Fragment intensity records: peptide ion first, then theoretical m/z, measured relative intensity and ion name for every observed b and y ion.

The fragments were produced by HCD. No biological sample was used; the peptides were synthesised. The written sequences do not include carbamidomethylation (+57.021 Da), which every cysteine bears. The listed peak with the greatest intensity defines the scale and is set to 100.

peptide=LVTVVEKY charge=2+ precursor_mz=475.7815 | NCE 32
182.08 14 (y(1)), 213.16 90 (b(2)),
269.65 1 (y(4)^2), 310.18 96 (y(2)),
314.21 17 (b(3)), 319.18 2 (y(5)^2),
369.71 2 (y(6)^2), 413.28 4 (b(4)),
439.22 48 (y(3)), 512.34 1 (b(5)),
538.29 69 (y(4)), 637.36 23 (y(5)),
738.40 100 (y(6)), 769.48 1 (b(7)),
837.47 12 (y(7))

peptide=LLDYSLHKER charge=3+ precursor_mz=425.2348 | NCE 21
175.12 1 (y(1)), 227.18 11 (b(2)),
285.16 1 (y(4)^2), 342.20 1 (b(3)),
385.22 2 (y(6)^2), 432.26 1 (y(3)),
466.75 10 (y(7)^2), 524.26 100 (y(8)^2),
569.32 2 (y(4)), 580.81 40 (y(9)^2),
769.43 1 (y(6))

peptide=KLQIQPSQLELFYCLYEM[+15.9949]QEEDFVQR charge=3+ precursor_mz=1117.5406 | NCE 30
175.12 54 (y(1)), 242.19 2 (b(2)),
303.18 100 (y(2)), 398.24 2 (b(7)^2),
402.25 73 (y(3)), 483.33 34 (b(4)),
518.81 12 (b(9)^2), 549.31 85 (y(4)),
583.33 40 (b(10)^2), 599.26 8 (y(9)^2),
611.39 80 (b(5)), 639.87 34 (b(11)^2),
664.34 65 (y(5)), 708.44 3 (b(6)),
713.41 18 (b(12)^2), 745.32 9 (y(11)^2),
793.38 69 (y(6)), 794.94 11 (b(13)^2),
801.86 3 (y(12)^2), 874.96 9 (b(14)^2),
881.87 3 (y(13)^2), 922.43 71 (y(7)),
923.53 18 (b(8)), 931.50 3 (b(15)^2),
1036.61 19 (b(9)), 1050.49 57 (y(8)),
1165.66 44 (b(10)), 1197.52 52 (y(9)),
1278.74 43 (b(11)), 1326.56 48 (y(10)),
1489.63 38 (y(11)), 1588.87 9 (b(13)),
1602.71 9 (y(12)), 1748.90 2 (b(14)),
1762.74 5 (y(13))

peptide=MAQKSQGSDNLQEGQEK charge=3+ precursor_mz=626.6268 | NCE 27
147.11 7 (y(1)), 203.08 25 (b(2)),
276.16 9 (y(2)), 331.14 12 (b(3)),
359.67 8 (y(6)^2), 404.21 2 (y(3)),
409.69 3 (b(8)^2), 416.21 11 (y(7)^2),
459.24 4 (b(4)), 461.24 44 (y(4)),
467.21 12 (b(9)^2), 473.24 4 (y(8)^2),
524.23 33 (b(10)^2), 530.75 2 (y(9)^2),
546.27 3 (b(5)), 574.26 1 (y(10)^2),
580.77 44 (b(11)^2), 590.28 77 (y(5)),
602.78 3 (y(11)^2), 644.80 11 (b(12)^2),
666.80 2 (y(12)^2), 674.33 10 (b(6)),
709.32 6 (b(13)^2), 710.32 3 (y(13)^2),
718.34 100 (y(6)), 731.35 10 (b(7)),
737.83 1 (b(14)^2), 774.37 20 (y(14)^2),
801.86 1 (b(15)^2), 818.38 8 (b(8)),
831.42 29 (y(7)), 838.40 38 (y(15)^2),
866.38 2 (b(16)^2), 873.92 55 (y(16)^2),
933.41 14 (b(9)), 945.46 15 (y(8)),
1047.45 25 (b(10)), 1060.49 9 (y(9)),
1147.52 3 (y(10)), 1160.54 10 (b(11)),
1204.54 6 (y(11)), 1419.63 3 (y(13))

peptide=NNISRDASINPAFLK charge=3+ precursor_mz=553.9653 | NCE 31
147.11 15 (y(1)), 229.09 46 (b(2)),
260.20 16 (y(2)), 288.18 20 (y(5)^2),
342.18 10 (b(3)), 345.20 6 (y(6)^2),
350.67 3 (b(6)^2), 386.19 2 (b(7)^2),
407.27 19 (y(3)), 429.71 3 (b(8)^2),
478.30 9 (y(4)), 486.25 2 (b(9)^2),
575.36 100 (y(5)), 585.31 2 (b(5)),
591.80 1 (b(11)^2), 616.34 4 (y(11)^2),
659.86 93 (y(12)^2), 689.40 68 (y(6)),
700.85 2 (b(13)^2), 716.40 84 (y(13)^2),
757.39 1 (b(14)^2), 771.37 8 (b(7)),
773.42 21 (y(14)^2), 802.48 11 (y(7)),
858.41 41 (b(8)), 889.51 9 (y(8)),
960.55 1 (y(9)), 971.49 13 (b(9)),
1085.53 5 (b(10))

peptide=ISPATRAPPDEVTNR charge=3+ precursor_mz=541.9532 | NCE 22
175.12 1 (y(1)), 201.12 23 (b(2)),
245.14 1 (y(4)^2), 289.16 1 (y(2)),
298.18 1 (b(3)), 309.66 1 (y(5)^2),
313.68 1 (b(6)^2), 349.20 1 (b(7)^2),
369.21 1 (b(4)), 390.21 3 (y(3)),
397.73 1 (b(8)^2), 446.26 1 (b(9)^2),
464.23 5 (y(8)^2), 489.28 2 (y(4)),
499.75 1 (y(9)^2), 568.29 1 (b(11)^2),
577.80 1 (y(10)^2), 617.82 1 (b(12)^2),
618.32 2 (y(5)), 626.36 1 (b(6)),
628.32 6 (y(11)^2), 663.84 7 (y(12)^2),
697.40 2 (b(7)), 712.37 100 (y(13)^2),
733.35 1 (y(6)), 755.88 15 (y(14)^2),
830.40 2 (y(7)), 998.49 1 (y(9))

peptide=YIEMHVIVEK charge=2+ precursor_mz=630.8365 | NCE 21
147.11 15 (y(1)), 276.16 11 (y(2)),
277.15 49 (b(2)), 375.22 13 (y(3)),
406.20 27 (b(3)), 428.24 2 (y(7)^2),
488.31 10 (y(4)), 492.76 51 (y(8)^2),
493.26 21 (b(8)^2), 537.24 14 (b(4)),
549.30 18 (y(9)^2), 587.38 11 (y(5)),
674.30 11 (b(5)), 724.44 28 (y(6)),
773.37 10 (b(6)), 855.48 29 (y(7)),
886.45 14 (b(7)), 984.52 100 (y(8)),
985.52 51 (b(8)), 1114.56 19 (b(9))

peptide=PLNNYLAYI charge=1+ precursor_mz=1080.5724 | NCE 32
211.14 22 (b(2)), 295.17 4 (y(2)),
325.19 63 (b(3)), 439.23 66 (b(4)),
602.29 100 (b(5)), 715.38 27 (b(6)),
786.41 27 (b(7)), 949.48 7 (b(8))

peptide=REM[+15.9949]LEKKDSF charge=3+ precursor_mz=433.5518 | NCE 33
166.09 100 (y(1)), 217.10 38 (b(3)^2),
253.12 21 (y(2)), 286.15 55 (b(2)),
312.67 5 (y(5)^2), 377.19 3 (y(6)^2),
433.19 71 (b(3)), 466.26 20 (b(7)^2),
496.24 32 (y(4)), 523.77 27 (b(8)^2),
546.27 31 (b(4)), 567.28 28 (b(9)^2),
624.34 41 (y(5)), 675.31 26 (b(5)),
753.38 14 (y(6)), 803.41 16 (b(6))

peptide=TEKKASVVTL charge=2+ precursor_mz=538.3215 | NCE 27
132.10 31 (y(1)), 231.10 28 (b(2)),
233.15 100 (y(2)), 332.22 6 (y(3)),
372.72 3 (b(7)^2), 422.25 26 (b(8)^2),
472.77 53 (b(9)^2), 487.29 4 (b(4)),
558.32 3 (b(5)), 645.36 4 (b(6)),
717.45 6 (y(7)), 744.43 23 (b(7)),
843.49 96 (b(8)), 845.55 16 (y(8))

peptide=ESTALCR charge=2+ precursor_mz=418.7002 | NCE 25
175.12 40 (y(1)), 217.08 7 (b(2)),
310.66 17 (y(5)^2), 335.15 73 (y(2)),
448.23 100 (y(3)), 519.27 57 (y(4)),
620.32 48 (y(5)), 707.35 9 (y(6))

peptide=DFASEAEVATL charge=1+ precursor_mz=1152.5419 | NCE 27
233.15 3 (y(2)), 263.10 11 (b(2)),
334.14 19 (b(3)), 421.17 10 (b(4)),
550.21 22 (b(5)), 621.25 43 (b(6)),
750.29 100 (b(7)), 849.36 60 (b(8)),
920.40 30 (b(9)), 1021.45 13 (b(10))

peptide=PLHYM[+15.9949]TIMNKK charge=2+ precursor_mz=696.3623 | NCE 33
147.11 37 (y(1)), 211.14 10 (b(2)),
275.21 18 (y(2)), 348.20 41 (b(3)),
389.25 16 (y(3)), 436.72 5 (b(7)^2),
511.27 12 (b(4)), 520.29 13 (y(4)),
522.76 5 (y(8)^2), 591.29 100 (y(9)^2),
647.84 17 (y(10)^2), 734.42 10 (y(6)),
759.35 7 (b(6)), 872.43 17 (b(7)),
881.46 19 (y(7)), 1003.47 13 (b(8)),
1044.52 36 (y(8)), 1181.58 15 (y(9))

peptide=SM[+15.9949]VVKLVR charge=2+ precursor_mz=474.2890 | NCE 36
175.12 38 (y(1)), 235.07 62 (b(2)),
258.19 4 (y(4)^2), 274.19 10 (y(2)),
307.72 8 (y(5)^2), 334.14 18 (b(3)),
357.26 9 (y(6)^2), 387.27 29 (y(3)),
430.77 2 (y(7)^2), 433.21 1 (b(4)),
515.37 76 (y(4)), 614.43 100 (y(5)),
713.50 90 (y(6))